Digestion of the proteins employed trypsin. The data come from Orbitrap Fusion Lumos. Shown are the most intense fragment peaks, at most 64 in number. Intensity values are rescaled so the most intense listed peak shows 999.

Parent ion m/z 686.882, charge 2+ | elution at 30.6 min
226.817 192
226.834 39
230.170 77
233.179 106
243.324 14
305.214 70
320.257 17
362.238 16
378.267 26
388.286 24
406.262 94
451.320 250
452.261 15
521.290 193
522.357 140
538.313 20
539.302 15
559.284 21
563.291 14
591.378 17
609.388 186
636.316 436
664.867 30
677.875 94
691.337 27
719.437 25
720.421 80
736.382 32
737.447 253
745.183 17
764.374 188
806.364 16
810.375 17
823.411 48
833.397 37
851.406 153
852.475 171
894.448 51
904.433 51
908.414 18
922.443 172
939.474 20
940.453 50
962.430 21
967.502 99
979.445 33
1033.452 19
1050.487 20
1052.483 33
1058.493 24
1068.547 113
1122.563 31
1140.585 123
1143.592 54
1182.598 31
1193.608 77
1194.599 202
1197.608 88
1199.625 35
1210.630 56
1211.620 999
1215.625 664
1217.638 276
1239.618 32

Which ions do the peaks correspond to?
y1 +K[TMTpro] 451.320, y2 +A 522.357, y3 +S 609.388, y4 +Q 737.447, y5 +D 852.475, y6 +D 967.502, b1 +[TMTpro]-T 406.262, b2 +D 521.290, b3 +D 636.316, b4 +Q 764.374, b5 +S 851.406, b6 +A 922.443, y3-H2O 591.378, y4-H2O 719.437, y4-NH3 720.421, b5-H2O 833.397, b6-H2O 904.433, a1 378.267, a4 736.382, a5 823.411, a6 894.448, prec-H2O²⁺ 677.875, cleaved tag 305.214

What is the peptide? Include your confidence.
[TMTpro]-TDDQSAK[TMTpro] [confident, 99%]